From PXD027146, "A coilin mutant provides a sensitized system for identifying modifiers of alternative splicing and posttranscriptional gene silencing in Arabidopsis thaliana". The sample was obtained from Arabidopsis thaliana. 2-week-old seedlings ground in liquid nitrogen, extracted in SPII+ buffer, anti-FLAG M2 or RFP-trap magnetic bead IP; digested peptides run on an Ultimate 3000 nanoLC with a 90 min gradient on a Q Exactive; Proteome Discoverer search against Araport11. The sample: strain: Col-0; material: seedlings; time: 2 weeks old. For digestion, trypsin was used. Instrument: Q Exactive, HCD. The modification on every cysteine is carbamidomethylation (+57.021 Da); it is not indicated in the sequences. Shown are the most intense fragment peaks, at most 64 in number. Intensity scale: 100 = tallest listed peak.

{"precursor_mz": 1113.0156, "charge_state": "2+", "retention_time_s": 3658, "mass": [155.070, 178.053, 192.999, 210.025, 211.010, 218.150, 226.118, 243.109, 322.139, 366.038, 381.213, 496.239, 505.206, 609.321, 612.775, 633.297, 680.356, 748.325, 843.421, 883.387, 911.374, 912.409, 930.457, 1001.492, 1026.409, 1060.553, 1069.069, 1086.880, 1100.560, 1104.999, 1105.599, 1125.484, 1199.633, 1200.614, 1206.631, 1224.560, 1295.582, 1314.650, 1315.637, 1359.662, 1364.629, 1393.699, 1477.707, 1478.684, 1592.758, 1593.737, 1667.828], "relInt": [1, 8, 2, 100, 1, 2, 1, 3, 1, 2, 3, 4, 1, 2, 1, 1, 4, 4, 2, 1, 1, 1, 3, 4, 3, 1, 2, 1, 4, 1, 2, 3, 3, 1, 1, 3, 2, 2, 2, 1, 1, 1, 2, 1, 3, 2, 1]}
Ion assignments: y2 +AK at 218.150, y3 +Y at 381.213, y4 +D at 496.239, y5 +I at 609.321, y6 +A at 680.356, y7 +Y at 843.421, y8 +S at 930.457, y9 +A at 1001.492, y10 +V at 1100.560, y11 +V at 1199.633, y12 +D at 1314.650, y13 +Y at 1477.707, y14 +D at 1592.758, b3 +GGQ at 243.109, b5 +FD at 505.206, b6 +K at 633.297, b7 +D at 748.325, b8 +Y at 911.374, b9 +D at 1026.409, b10 +V at 1125.484, b11 +V at 1224.560, b11²⁺ at 612.775, b12 +A at 1295.582, b13-H2O at 1364.629, a8 at 883.387, internal-ASY at 322.139
Peptide call: GGQFDKDYDVVASYAIDYAK
Confidence: 0.99
Formula: C101H145N23O34
Theoretical neutral mass: 2224.0324 Da
Explained intensity: 32%
Neutral mass: 2224.017 Da
Residues whose order the peaks leave open: G1-Q3, F4-D5, A19-K20